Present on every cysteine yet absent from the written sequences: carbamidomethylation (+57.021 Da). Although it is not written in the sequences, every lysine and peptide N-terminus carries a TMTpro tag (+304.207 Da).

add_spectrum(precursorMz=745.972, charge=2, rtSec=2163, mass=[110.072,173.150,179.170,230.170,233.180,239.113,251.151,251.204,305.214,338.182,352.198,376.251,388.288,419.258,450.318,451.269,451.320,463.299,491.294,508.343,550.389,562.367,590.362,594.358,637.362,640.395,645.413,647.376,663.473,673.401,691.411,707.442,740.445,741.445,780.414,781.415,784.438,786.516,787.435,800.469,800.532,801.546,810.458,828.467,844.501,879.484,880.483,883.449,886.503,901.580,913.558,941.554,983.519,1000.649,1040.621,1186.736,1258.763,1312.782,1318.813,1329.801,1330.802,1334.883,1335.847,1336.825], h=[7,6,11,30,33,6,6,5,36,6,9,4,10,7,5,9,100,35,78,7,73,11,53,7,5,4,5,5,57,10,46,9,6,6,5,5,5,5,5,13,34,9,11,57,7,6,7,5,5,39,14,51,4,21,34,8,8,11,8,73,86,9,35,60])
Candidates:
1. WVTHLVK	0.99
Modified residues: only the fixed ones
Elemental formula: C59[13C]14H117N13[15N]4O15
Theoretical neutral mass: 1489.9266 Da
Intensity explained: 61%
Bond coverage: 6 of 6
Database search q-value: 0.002
Source protein: Rho-associated protein kinase 1 (ROCK1, Q13464)
Position in protein: 1308-1314
Organism: Homo sapiens
Residues the ladder does not order: none
Annotated peaks: 110.07 imm H, 239.11 internal-TH, 251.15 internal-HL, 305.21 intact tag, 338.18 internal-VTH, 352.20 internal-THL, 451.27 internal-VTHL, 451.32 y1, 463.30 a1, 491.29 b1, 550.39 y2, 562.37 a2, 590.36 b2, 663.47 y3, 673.40 b3-H2O, 691.41 b3, 800.47 a4, 800.53 y4, 810.46 b4-H2O, 828.47 b4, 901.58 y5, 913.56 a5, 941.55 b5, 1000.65 y6, 1040.62 b6

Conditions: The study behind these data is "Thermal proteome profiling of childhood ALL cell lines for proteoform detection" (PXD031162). The origin of the sample is Homo sapiens. Recorded for this sample: material: cells; health: childhood B cell precursor acute lymphoblastic leukemia; extract: soluble protein after heat treatment; fraction: 56. Enzymatic digestion was performed using trypsin. Instrument and fragmentation method: Q Exactive HF, HCD.